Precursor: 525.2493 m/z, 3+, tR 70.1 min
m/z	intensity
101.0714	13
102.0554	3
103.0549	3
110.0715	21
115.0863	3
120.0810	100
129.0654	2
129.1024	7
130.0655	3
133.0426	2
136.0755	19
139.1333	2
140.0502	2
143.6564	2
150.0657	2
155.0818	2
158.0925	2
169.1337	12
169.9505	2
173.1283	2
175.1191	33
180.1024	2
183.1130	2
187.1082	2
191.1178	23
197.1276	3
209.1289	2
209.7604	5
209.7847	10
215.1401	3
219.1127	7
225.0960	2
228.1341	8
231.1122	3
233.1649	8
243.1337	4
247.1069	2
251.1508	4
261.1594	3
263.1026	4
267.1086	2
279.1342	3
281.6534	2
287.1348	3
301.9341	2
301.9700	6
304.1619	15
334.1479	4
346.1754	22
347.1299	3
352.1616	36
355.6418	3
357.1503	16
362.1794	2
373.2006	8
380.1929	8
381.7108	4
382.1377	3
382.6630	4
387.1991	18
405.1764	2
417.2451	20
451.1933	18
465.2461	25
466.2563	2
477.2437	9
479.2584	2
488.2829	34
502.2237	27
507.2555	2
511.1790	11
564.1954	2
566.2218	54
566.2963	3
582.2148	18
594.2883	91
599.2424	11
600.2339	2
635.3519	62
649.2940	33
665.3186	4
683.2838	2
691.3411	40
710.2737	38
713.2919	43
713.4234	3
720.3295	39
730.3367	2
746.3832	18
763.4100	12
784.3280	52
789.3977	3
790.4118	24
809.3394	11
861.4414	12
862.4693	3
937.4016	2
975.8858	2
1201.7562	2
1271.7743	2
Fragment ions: [(175.1191, "y1 +R"), (304.1619, "y2 +E"), (451.1933, "y3 +M[+15.9949]"), (566.2218, "y4 +D"), (713.2919, "y5 +F"), (357.1503, "y5^2+"), (784.3280, "y6 +A"), (352.1616, "b3 +DVH"), (465.2461, "b4 +L"), (594.2883, "b5 +E"), (691.3411, "b6 +P"), (346.1754, "b6^2+"), (790.4118, "b7 +V"), (861.4414, "b8 +A"), (158.0925, "y1-NH3"), (287.1348, "y2-NH3"), (387.1991, "y3-CH4SO"), (502.2237, "y4-CH4SO"), (649.2940, "y5-CH4SO"), (720.3295, "y6-CH4SO"), (334.1479, "b3-H2O"), (187.1082, "a2"), (566.2963, "a5"), (169.1337, "int. PV-CO"), (191.1178, "int. AF-CO"), (197.1276, "int. PV"), (215.1401, "int. LE-CO"), (219.1127, "int. AF"), (243.1337, "int. LE"), (251.1508, "int. HL"), (263.1026, "int. FD"), (362.1794, "int. HLE-H2O"), (380.1929, "int. HLE"), (477.2437, "int. HLEP"), (479.2584, "int. VHLE"), (102.0554, "imm(E)"), (110.0715, "imm(H)"), (120.0810, "imm(F)")]
Sequence: DVHLEPVAFDM[+15.9949]ER, probability 99%
Modified residues: oxidation on M11; Calculated mass: 1572.7242 Da; Matched intensity: 66%; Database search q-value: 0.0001
Likely interfering peptide: DEHEAQVQFALER/3 at m/z 524.59, with b3 382.1377, y3 417.2451, y4 488.2829, b4 511.1790, b5 582.2148, y5 635.3519, b6 710.2737, y6 763.4100, b7 809.3394, b8 937.4016

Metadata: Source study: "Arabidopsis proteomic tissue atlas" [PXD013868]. Taxonomy: Arabidopsis thaliana. Sample details: strain: Columbia-0; genotype: wild type. The protease here was trypsin. Mass spectrometer: Q Exactive HF. Fragmentation method: HCD.